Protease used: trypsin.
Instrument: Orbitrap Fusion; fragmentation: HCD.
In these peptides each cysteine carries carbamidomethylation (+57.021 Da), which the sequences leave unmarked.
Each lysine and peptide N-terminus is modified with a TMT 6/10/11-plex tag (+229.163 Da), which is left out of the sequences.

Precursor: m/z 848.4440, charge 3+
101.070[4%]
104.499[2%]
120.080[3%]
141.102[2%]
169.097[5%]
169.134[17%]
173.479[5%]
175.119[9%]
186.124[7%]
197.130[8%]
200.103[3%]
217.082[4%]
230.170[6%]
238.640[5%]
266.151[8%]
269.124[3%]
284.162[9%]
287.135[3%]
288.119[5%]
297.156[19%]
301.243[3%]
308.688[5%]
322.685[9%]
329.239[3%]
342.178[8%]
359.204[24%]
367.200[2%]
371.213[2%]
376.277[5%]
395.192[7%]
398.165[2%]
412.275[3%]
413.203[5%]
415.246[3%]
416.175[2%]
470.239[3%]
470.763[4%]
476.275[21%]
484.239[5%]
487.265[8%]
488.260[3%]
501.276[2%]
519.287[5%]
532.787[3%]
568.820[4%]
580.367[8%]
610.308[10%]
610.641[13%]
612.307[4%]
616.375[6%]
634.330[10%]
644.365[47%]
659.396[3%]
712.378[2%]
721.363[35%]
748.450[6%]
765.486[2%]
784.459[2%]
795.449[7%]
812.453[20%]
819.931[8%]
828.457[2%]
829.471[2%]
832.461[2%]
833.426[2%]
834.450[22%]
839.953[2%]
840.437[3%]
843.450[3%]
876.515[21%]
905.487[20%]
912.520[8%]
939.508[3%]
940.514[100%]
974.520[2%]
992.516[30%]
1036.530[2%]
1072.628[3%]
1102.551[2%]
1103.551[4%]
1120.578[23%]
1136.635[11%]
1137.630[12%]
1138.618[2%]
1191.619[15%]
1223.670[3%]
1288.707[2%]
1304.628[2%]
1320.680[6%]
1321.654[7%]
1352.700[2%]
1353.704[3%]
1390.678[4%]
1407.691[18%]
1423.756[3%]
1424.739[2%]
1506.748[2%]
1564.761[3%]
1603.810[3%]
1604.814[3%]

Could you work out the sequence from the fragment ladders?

The precursor at m/z 848.4440, charge 3+, has a neutral mass of 2542.310 Da.

Here is the y series, read from the C-terminus and starting from water plus a proton (19.018):
y1 175.119: +156.101 = R
y3 359.204: +184.085 = a mass that would fit P + S
y4 487.265: +128.061 = Q
y5 634.330: +147.065 = F
y6 721.363: +87.033 = S
y7 834.450: +113.087 = L/I
y8 905.487: +71.037 = A
y9 992.516: +87.029 = S
y10 1120.578: +128.062 = Q
y11 1191.619: +71.041 = A
y13 1407.691: +216.072 = a mass that would fit D + T, or E + S
y14 1506.748: +99.057 = V
y15 1603.810: +97.062 = P
What remains between the final y ion and the whole peptide (MH+)? 939.51 = an unresolved gap

For the b series, read from the N-terminus and start from a proton (1.007):
b1 329.239: +328.232 = V with the terminal +229.16
b2 476.275: +147.036 = M(+15.99)
b4 644.365: +168.090 = a mass that would fit A + P
b6 812.453: +168.088 = a mass that would fit A + P
b7 940.514: +128.061 = Q
b9 1136.635: +196.121 = a mass that would fit P + V
b10 1223.670: +87.035 = S
b11 1352.700: +129.030 = E
b12 1423.756: +71.056 = A

Together the steps give VM(+15.99)[168.090 Da][168.088 Da]QPVSEAQSALSFQ[184.085 Da]R, with each open stretch written as its mass. Each L may be isoleucine.

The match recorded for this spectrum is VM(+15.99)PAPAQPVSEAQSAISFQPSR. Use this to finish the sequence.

PA accounts for the 168.090 gap (calc. 168.090).
PA accounts for the 168.088 gap (calc. 168.090).
PS accounts for the 184.085 gap (calc. 184.085).
Calculated mass 2542.305 Da; observed 2542.310 Da.

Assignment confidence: 0.99
Labelled peaks: 101.070: Q immonium; 120.080: F immonium; 141.102: int(PA-CO); 169.097: int(PA); 169.134: int(PV-CO); 175.119: y1; 197.130: int(PV); 200.103: int(AQ); 217.082: int(SE); 230.170: cleaved tag; 266.151: int(PAP); 269.124: int(AQS-H2O); 284.162: int(PVS); 287.135: int(AQS); 288.119: int(SEA); 297.156: int(PAQ); 301.243: a1; 329.239: b1; 342.178: y3-NH3; 359.204: y3; 412.275: b2-CH4SO; 413.203: int(PVSE); 416.175: int(SEAQ); 470.239: y4-NH3; 476.275: b2; 484.239: int(PVSEA); 487.265: y4; 580.367: b4-CH4SO; 616.375: a4; 634.330: y5; 644.365: b4; 721.363: y6; 784.459: a6; 812.453: b6; 834.450: y7; 876.515: b7-CH4SO; 905.487: y8; 912.520: a7; 940.514: b7; 992.516: y9; 1103.551: y10-NH3; 1120.578: y10; 1136.635: b9; 1137.630: b9 iso1; 1191.619: y11; 1223.670: b10; 1288.707: b11-CH4SO; 1352.700: b11; 1353.704: b11 iso1; 1407.691: y13; 1423.756: b12; 1506.748: y14; 1603.810: y15; 1604.814: y15 iso1